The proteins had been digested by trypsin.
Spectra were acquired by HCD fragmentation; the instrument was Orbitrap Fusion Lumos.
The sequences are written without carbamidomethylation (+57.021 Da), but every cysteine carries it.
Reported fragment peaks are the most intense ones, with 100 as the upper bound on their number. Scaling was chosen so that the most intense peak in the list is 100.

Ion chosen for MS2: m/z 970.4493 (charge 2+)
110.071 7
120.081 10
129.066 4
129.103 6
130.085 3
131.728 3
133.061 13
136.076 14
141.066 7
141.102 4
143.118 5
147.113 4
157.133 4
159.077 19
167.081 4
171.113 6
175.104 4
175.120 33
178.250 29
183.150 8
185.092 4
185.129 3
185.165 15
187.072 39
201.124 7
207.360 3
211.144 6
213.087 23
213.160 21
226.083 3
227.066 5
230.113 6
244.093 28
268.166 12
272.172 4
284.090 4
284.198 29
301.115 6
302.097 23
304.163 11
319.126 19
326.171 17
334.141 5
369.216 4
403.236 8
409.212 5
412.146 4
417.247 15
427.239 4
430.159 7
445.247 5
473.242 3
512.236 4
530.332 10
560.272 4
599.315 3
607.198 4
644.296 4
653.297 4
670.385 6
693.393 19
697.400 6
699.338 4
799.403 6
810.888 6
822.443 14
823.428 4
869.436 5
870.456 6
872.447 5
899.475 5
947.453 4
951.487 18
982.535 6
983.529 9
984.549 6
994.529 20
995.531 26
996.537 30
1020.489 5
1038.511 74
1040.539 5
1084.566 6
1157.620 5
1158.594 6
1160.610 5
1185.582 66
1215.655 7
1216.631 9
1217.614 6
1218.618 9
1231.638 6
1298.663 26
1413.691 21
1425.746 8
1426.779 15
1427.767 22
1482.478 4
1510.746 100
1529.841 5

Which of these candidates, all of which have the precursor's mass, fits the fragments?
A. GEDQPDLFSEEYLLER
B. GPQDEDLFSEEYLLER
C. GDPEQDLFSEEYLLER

GEDQPDLFSEEYLLER, listed as A. For the b and y ions, the match counts are 15 for A, 11 for B and 11 for C.

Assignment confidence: very strong
Interpreted peaks: 120.081 -> F immonium; 136.076 -> Y immonium; 159.077 -> a2; 175.120 -> y1; 185.092 -> internal PD-CO; 187.072 -> b2; 213.087 -> internal PD; 244.093 -> internal DQ; 284.090 -> b3-H2O; 302.097 -> b3; 304.163 -> y2; 326.171 -> internal PDL; 412.146 -> b4-H2O; 417.247 -> y3; 430.159 -> b4; 473.242 -> internal PDLF; 530.332 -> y4; 560.272 -> internal PDLFS; 693.393 -> y5; 822.443 -> y6; 951.487 -> y7; 1038.511 -> y8; 1185.582 -> y9; 1298.663 -> y10; 1413.691 -> y11; 1510.746 -> y12